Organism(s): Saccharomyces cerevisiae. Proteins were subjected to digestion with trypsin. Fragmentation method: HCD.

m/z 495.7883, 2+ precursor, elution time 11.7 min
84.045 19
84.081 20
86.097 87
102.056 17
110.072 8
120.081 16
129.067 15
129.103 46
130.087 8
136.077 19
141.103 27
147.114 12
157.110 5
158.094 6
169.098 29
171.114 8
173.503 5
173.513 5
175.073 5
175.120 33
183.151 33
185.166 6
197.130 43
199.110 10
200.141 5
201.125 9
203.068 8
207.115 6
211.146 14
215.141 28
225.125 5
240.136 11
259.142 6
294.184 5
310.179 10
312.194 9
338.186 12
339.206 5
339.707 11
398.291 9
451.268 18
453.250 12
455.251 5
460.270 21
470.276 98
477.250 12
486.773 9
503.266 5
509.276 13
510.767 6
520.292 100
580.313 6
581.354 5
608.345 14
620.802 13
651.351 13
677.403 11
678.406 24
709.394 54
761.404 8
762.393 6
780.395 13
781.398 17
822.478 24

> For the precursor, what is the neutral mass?
Using (m/z − 1.00728) × 2, the mass is 989.562 Da.

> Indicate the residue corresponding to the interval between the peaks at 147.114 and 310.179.
gap=163.065; residue=tyrosine (Y); residue mass=163.063

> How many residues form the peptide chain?
Peptide length = 9 residues.

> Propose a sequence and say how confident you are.
APITVAQYK (very strong, 99%)

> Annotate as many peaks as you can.
86.10 L/I immonium, 709.39 y6, 129.10 y1-18, 169.10 b2, 141.10 a2, 822.48 y7, 460.27 y8(2+), 84.08 K-17 immonium, 136.08 Y immonium, 84.05 Q-17 immonium, 451.27 y8-18(2+), 608.35 y5, 509.28 y4, 147.11 y1, 310.18 y2, 312.19 internal PIT, 130.09 y1-17, 294.18 internal PIT-18

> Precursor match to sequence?
Since the calculated m/z is 495.7846, the error works out to +7.5 ppm.

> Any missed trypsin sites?
None were missed.

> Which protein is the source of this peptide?
Glycogen [starch] synthase isoform 2 (GSY2, P27472), residues 32 to 40.

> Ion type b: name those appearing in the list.
b2.